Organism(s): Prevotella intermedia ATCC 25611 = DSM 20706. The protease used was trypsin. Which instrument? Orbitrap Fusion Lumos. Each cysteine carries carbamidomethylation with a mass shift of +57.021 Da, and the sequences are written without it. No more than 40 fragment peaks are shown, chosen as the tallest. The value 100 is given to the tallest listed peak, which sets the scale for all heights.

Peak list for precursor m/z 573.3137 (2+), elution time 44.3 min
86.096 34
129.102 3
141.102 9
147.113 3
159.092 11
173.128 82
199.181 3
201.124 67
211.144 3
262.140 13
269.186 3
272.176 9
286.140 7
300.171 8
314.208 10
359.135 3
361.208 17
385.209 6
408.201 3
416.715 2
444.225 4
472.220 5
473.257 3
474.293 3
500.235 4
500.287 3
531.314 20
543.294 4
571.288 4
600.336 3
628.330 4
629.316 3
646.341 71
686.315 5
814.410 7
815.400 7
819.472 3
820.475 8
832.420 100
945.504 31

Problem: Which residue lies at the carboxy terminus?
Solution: K, lysine.

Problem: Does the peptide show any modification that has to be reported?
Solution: Yes; deamidation on N5.

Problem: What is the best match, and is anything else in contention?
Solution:
* SLIWN(deam)GIVDK | almost certain

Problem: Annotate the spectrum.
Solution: 832.420 [y7]; 173.128 [a2]; 646.341 [y6]; 201.124 [b2]; 86.096 [Imm-L/I]; 945.504 [y8]; 531.314 [y5]; 361.208 [y3]; 262.140 [y2]; 159.092 [Imm-W]; 314.208 [b3]; 272.176 [int(IW-CO)]; 300.171 [int(IW)]; 815.400 [y7-NH3]; 286.140 [int(N(deam)GI)]; 814.410 [y7-H2O]; 385.209 [int(N(deam)GIV)]; 472.220 [int(IWN(deam)G)]; 628.330 [y6-H2O]; 147.113 [y1]; 408.201 [y7-NH3++]; 500.287 [b4]; 473.257 [y8++]; 359.135 [int(WN(deam)G)]; 629.316 [y6-NH3]; 474.293 [y4]; 129.102 [y1-H2O]; 416.715 [y7++]

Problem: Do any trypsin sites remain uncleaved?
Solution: Zero.

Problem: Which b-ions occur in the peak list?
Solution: b2, b3 and b4.

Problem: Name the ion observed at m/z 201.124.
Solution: Ion b2 is the peak at m/z 201.124: the first 2 residues (SL), charge 1+.

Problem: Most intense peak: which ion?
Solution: m/z 832.420 is identified as y7, representing the last 7 residues (WNGIVDK), charge 1+.